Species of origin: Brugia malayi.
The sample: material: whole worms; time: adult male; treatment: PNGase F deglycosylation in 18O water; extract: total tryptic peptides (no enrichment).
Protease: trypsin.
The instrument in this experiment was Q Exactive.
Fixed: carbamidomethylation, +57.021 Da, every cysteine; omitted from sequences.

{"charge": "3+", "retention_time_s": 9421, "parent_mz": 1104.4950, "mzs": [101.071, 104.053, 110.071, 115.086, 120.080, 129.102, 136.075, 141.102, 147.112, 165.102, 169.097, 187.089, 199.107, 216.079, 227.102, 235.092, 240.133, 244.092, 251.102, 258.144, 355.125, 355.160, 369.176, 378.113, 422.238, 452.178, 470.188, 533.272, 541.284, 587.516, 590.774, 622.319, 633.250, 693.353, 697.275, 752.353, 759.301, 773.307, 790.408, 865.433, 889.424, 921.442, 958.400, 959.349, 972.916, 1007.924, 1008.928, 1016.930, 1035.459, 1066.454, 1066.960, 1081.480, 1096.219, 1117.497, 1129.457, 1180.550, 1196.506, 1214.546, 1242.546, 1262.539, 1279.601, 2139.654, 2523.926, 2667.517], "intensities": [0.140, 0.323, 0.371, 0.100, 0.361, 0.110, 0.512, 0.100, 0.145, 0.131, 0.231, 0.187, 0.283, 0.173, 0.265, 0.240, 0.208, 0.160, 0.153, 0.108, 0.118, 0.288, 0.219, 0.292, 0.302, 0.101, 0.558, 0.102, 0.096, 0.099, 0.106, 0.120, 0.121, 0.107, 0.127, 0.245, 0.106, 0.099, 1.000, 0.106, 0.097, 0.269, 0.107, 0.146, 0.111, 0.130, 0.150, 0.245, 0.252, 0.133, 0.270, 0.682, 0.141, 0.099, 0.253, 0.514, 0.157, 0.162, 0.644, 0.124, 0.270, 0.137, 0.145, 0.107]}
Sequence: MMDIDSEHLGIPEQDYSAVVCMPAAEFQK, fairly high, 90%
PTMs: only the fixed ones; Chemical formula: C142H219N35O48S4; Share of listed intensity explained: 79%; Bond coverage: 13 of 28; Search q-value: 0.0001; Order taken from the database: M1-D3, I4-H8, L9-G10, P12-A18, A25-E26, F27-Q28
What each peak is: 790.408 -> y7, 1081.480 -> y9, 1242.546 -> b11, 470.188 -> internal-PEQD, 1180.550 -> y10, 136.075 -> Y immonium, 110.071 -> H immonium, 120.080 -> F immonium, 104.053 -> M immonium, 422.238 -> y3, 378.113 -> b3, 355.160 -> internal-PEQ, 199.107 -> internal-PE-CO, 1279.601 -> y11, 1066.960 -> b19 2+ isotope, 921.442 -> y8, 227.102 -> internal-PE, 1129.457 -> b10, 1035.459 -> y18 2+, 1016.930 -> b18 2+, 235.092 -> a2, 169.097 -> internal-PA, 369.176 -> internal-PAAE, 240.133 -> internal-PAA, 1214.546 -> a11, 244.092 -> internal-QD, 251.102 -> internal-YS, 959.349 -> b8, 147.112 -> y1, 101.071 -> Q immonium, 1066.454 -> b19 2+, 1007.924 -> b18-H2O 2+, 633.250 -> internal-PEQDY, 622.319 -> y5, 972.916 -> b17-NH3 2+, 129.102 -> y1-H2O, 258.144 -> y2-NH3, 693.353 -> y6, 590.774 -> y10 2+, 533.272 -> y4-H2O, 141.102 -> internal-PA-CO